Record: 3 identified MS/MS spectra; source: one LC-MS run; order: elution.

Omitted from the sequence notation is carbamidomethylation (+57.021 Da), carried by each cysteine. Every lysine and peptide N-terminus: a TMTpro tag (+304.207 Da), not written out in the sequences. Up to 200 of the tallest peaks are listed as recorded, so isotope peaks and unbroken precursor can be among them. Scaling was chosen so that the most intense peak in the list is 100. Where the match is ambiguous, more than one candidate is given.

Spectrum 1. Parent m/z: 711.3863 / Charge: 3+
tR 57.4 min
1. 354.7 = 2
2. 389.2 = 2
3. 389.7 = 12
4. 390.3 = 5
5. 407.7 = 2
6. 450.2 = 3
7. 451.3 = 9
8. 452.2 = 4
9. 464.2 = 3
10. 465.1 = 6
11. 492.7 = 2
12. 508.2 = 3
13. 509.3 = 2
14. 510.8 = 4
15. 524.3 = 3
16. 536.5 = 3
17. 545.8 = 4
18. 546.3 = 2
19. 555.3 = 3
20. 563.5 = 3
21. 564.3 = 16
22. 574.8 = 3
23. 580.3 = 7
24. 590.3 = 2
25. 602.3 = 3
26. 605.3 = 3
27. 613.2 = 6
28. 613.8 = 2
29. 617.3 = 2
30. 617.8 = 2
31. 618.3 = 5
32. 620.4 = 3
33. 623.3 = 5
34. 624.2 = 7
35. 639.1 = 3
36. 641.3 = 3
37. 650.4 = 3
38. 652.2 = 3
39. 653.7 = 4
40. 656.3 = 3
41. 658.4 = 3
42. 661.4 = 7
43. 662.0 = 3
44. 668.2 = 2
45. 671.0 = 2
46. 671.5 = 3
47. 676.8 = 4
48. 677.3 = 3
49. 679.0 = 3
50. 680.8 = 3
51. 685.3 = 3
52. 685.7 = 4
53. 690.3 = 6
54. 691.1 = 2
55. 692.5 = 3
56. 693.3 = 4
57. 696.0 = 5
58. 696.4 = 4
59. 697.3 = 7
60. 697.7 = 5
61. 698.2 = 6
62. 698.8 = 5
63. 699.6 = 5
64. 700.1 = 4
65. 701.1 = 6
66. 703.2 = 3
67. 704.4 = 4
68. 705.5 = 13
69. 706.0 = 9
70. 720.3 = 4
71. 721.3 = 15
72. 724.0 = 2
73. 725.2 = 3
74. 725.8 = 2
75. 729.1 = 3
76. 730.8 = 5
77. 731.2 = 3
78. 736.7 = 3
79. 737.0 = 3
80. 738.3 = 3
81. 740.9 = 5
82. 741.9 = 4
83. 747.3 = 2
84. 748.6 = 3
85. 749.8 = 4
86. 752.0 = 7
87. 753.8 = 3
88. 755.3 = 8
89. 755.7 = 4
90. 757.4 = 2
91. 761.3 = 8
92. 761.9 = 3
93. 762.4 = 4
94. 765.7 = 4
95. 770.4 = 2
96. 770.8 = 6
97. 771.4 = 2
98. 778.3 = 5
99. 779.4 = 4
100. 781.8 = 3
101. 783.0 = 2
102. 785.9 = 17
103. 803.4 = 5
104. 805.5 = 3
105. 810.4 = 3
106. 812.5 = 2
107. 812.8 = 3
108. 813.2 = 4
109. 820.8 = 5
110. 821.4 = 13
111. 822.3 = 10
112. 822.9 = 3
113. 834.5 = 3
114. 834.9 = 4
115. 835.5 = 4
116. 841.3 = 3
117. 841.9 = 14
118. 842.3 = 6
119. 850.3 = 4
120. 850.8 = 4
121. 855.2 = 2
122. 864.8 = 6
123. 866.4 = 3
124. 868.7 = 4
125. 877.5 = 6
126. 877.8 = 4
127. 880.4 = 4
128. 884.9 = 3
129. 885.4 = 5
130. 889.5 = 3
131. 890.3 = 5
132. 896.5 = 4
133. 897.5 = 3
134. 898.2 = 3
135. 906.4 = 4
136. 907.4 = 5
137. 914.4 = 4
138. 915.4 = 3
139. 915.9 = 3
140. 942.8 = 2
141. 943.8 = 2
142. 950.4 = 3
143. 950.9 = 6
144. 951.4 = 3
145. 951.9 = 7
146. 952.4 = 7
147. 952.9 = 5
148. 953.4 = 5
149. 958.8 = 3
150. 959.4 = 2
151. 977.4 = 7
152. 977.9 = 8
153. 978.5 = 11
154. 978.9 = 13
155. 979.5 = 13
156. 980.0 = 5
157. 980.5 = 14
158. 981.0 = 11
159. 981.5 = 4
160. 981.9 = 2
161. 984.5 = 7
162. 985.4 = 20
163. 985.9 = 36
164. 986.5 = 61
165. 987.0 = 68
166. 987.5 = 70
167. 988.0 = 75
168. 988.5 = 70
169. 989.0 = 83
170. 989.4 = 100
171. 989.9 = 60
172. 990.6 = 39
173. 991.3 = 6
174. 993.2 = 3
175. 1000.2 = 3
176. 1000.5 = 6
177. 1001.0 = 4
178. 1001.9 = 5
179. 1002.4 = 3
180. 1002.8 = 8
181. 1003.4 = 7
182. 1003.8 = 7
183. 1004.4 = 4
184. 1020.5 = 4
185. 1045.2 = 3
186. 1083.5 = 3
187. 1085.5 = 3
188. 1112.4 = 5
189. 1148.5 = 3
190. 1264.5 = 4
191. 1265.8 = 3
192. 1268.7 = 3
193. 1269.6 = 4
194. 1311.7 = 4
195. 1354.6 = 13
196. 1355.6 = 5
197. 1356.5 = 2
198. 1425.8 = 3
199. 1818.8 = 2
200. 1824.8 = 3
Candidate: CQDLYQLEGNKR
Probability correct: 0.90
Lower-ranked matches: none close
PTMs: only the fixed ones | Monoisotopic mass: 2131.1341 Da | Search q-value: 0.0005 | Residues whose order the peaks leave open: Q2-L4, N10-K11
Annotated peaks:
389.7	y_4²⁺
465.1	b_1
705.5	precursor-H2O³⁺
721.3	y_3
821.4	b_4
907.4	y_5
979.5	b_11²⁺
1112.4	b_6
1148.5	y_7
1311.7	y_8
1354.6	b_8
1355.6	b_8 isotope

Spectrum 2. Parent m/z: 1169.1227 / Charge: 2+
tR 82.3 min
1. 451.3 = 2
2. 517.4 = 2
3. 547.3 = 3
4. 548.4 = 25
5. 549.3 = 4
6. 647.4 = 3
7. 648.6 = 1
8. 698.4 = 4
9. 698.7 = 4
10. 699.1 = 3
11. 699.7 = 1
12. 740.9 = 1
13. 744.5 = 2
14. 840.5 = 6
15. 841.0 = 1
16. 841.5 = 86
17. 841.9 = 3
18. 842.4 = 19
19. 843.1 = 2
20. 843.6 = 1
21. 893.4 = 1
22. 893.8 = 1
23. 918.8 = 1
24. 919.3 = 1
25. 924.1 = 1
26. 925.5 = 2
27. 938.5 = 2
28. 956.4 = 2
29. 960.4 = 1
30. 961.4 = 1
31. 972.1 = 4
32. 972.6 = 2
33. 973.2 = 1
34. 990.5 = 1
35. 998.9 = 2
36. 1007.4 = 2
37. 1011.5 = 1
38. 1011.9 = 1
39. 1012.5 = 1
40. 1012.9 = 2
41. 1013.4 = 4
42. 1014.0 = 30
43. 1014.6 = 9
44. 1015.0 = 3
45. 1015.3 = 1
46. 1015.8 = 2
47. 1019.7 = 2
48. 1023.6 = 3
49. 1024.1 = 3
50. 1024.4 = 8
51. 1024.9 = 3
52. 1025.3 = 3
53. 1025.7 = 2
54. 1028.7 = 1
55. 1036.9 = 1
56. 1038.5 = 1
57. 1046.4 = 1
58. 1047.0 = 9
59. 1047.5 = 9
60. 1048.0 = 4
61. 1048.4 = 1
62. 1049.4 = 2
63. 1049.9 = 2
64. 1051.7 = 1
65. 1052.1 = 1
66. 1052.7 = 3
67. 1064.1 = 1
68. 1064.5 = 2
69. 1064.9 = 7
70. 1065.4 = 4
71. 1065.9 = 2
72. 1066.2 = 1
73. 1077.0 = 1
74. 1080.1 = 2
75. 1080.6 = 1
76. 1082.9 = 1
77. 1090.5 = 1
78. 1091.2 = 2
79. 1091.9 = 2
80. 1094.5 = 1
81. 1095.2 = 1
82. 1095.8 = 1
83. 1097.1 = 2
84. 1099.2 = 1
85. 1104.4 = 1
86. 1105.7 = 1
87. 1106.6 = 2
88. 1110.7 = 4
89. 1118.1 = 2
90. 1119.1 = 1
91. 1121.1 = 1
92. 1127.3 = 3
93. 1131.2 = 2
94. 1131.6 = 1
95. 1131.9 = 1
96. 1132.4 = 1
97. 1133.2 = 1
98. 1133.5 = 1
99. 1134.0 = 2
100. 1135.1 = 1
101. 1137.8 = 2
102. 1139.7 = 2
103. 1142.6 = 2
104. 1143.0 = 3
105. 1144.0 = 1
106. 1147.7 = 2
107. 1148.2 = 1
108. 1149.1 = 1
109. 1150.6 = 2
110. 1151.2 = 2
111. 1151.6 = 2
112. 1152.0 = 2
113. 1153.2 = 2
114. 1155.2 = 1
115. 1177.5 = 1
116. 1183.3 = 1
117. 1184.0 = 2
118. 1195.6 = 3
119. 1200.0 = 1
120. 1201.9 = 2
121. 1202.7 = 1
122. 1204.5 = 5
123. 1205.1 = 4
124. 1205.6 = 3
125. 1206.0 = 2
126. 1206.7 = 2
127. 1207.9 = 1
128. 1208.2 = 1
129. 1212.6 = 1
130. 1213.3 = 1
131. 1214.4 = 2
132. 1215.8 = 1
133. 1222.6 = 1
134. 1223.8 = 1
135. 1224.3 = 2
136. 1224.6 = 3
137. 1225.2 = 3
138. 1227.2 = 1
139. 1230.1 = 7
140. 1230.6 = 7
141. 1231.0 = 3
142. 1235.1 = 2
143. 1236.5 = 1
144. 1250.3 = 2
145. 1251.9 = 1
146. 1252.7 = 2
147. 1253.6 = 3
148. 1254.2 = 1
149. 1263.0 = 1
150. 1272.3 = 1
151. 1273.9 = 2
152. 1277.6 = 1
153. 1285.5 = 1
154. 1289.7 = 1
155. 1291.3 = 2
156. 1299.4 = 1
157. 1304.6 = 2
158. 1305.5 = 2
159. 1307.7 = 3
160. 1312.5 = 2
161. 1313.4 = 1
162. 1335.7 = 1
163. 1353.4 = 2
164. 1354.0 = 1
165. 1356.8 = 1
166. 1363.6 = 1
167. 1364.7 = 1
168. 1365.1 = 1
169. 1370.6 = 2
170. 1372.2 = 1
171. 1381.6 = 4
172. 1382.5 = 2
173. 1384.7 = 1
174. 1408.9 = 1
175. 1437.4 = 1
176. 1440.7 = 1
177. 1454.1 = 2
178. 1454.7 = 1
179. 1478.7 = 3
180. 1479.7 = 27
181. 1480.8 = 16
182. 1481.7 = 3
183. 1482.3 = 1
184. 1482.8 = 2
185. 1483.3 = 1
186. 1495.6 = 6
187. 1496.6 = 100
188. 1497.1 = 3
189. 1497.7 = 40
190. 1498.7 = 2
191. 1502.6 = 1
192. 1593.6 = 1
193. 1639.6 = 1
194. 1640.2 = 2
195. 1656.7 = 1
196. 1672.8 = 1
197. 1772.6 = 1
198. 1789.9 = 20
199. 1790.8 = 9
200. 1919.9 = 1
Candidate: IVCESNSTWDPPVPK
Probability correct: 0.99
Lower-ranked matches: none close
PTMs: only the fixed ones | Monoisotopic mass: 2336.2332 Da | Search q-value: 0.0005 | Residues whose order the peaks leave open: I1-T8
Annotated peaks:
451.3	y_1
548.4	y_2
549.3	y_2 isotope
647.4	y_3
744.5	y_4
841.5	y_5
956.4	y_6
1195.6	b_8
1381.6	b_9
1382.5	b_9 isotope
1478.7	b_10-H2O
1479.7	b_10-NH3
1480.8	b_10-NH3 isotope
1496.6	b_10
1789.9	b_13
1790.8	b_13 isotope

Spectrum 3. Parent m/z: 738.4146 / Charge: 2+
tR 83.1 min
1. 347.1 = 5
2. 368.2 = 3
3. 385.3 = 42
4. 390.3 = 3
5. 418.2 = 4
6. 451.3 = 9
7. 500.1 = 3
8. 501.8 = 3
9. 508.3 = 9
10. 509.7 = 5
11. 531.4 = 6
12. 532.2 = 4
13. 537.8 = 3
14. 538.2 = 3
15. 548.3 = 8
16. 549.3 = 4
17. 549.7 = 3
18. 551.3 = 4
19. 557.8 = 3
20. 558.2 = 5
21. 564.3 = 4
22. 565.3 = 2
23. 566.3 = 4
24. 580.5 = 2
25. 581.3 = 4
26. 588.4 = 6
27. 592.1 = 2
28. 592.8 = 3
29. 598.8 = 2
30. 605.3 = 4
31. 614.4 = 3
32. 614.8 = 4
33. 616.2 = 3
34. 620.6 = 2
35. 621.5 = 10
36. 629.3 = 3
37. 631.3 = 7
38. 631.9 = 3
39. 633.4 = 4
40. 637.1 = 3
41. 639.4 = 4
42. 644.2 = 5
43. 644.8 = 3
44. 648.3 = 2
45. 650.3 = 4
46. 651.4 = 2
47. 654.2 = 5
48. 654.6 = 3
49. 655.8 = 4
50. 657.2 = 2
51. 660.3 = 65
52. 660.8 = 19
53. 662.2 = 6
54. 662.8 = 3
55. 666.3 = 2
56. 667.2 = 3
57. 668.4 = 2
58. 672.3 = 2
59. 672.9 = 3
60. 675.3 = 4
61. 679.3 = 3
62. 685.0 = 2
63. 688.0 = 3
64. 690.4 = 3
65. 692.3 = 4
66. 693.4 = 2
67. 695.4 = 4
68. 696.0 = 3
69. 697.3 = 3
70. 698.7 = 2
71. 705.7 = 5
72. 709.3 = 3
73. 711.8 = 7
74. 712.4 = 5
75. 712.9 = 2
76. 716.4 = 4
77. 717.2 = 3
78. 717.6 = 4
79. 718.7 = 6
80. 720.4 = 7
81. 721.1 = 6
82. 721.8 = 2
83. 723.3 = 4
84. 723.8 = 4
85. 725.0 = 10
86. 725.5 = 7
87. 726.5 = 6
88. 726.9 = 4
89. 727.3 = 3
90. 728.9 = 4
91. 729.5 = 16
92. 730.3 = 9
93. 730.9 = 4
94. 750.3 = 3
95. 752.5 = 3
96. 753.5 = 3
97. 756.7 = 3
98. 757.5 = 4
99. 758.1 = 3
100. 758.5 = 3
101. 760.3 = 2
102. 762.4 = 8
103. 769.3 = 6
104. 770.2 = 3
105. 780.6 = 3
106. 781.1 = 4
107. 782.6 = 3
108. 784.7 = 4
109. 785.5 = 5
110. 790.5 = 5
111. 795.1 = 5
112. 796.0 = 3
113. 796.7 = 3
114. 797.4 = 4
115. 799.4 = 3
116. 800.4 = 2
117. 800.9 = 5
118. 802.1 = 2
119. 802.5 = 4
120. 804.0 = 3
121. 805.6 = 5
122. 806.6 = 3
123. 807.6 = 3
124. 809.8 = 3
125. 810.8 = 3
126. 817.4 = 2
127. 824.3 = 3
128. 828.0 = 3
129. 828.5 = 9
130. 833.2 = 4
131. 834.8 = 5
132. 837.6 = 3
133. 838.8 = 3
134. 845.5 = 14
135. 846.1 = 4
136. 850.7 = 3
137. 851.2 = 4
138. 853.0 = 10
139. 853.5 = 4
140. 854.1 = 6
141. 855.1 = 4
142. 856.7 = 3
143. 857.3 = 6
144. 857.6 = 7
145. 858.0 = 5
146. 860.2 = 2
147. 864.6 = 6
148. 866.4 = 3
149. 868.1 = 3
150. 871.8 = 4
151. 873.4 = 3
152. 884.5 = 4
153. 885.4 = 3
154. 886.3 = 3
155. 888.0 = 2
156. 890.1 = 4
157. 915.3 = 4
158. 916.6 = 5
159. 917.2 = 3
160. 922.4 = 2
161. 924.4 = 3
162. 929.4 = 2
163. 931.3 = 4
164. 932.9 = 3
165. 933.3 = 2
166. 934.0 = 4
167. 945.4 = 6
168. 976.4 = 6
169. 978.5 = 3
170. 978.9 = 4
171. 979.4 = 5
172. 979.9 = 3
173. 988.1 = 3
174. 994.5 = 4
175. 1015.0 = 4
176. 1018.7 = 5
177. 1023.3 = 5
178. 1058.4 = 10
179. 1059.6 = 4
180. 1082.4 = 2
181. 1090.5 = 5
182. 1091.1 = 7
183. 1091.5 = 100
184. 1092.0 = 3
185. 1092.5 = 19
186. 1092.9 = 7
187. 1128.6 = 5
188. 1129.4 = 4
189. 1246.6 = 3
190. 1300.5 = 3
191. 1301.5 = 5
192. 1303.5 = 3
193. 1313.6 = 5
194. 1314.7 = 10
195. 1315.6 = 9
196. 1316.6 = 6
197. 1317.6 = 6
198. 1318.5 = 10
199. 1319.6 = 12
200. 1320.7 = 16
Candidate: LLGQEMDPLR
Probability correct: 0.99
Lower-ranked matches: none close
PTMs: only the fixed ones | Monoisotopic mass: 1474.8138 Da | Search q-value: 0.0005 | Residues whose order the peaks leave open: Q4-E5, M6-D7, P8-R10
Annotated peaks:
385.3	y_3
418.2	b_1
531.4	b_2
588.4	b_3
631.3	y_5
729.5	precursor-H2O²⁺
828.5	b_5-NH3
845.5	b_5
945.4	y_8
1058.4	y_9
1059.6	y_9 isotope
1091.5	b_7

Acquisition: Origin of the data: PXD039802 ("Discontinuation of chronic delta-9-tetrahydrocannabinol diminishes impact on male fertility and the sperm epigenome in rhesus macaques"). Taxon: Macaca mulatta. Proteins were proteolysed with trypsin. The measurements were made on Orbitrap Fusion. Fragments were measured at unit resolution, so match them within 0.5 m/z.